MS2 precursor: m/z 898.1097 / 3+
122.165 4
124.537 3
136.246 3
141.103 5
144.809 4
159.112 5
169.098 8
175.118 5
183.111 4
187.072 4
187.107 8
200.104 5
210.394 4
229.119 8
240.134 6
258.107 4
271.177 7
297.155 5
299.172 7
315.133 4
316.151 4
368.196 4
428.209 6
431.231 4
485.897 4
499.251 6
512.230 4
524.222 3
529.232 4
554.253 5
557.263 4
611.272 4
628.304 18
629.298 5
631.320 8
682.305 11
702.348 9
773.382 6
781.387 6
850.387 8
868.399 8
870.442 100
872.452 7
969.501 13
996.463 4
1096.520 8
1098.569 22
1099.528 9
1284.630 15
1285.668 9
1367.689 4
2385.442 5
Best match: AGAVEAEPAAGAGEQVSVEVPAAAENAAR 99%
Formula: C112H182N34O43
Backbone bonds with an ion: 14 of 28
Protein: Electron transfer flavoprotein subunit alpha (etfA, P9WNG9)
Protein positions: 152-180
Residues the ladder does not order: A1-A3, P8-V16, S17-V18, A24-E25, N26-A28
Fragment assignments:
141.103  PA-CO internal
159.112  VS-CO internal
169.098  PA internal
175.118  y1
187.072  GE internal
187.107  VS internal
200.104  b3
229.119  VE internal
240.134  PAA internal
258.107  EQ internal
271.177  a4
297.155  PAAG internal
299.172  b4
316.151  SVE internal
428.209  b5
431.231  y4
499.251  b6
554.253  PAAAEN internal
628.304  b7
631.320  y6
702.348  y7
773.382  y8
870.442  y9
969.501  y10
1098.569  y11
1284.630  y13

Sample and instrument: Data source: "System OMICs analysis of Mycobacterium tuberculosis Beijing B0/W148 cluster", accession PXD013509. The sample derives from Mycobacterium tuberculosis. Recorded for this sample: material: cells; medium: Middlebrook 7H9 with OADC; extract: whole-cell lysate, in-gel trypsin digest. enzyme=trypsin. Instrument: Q Exactive.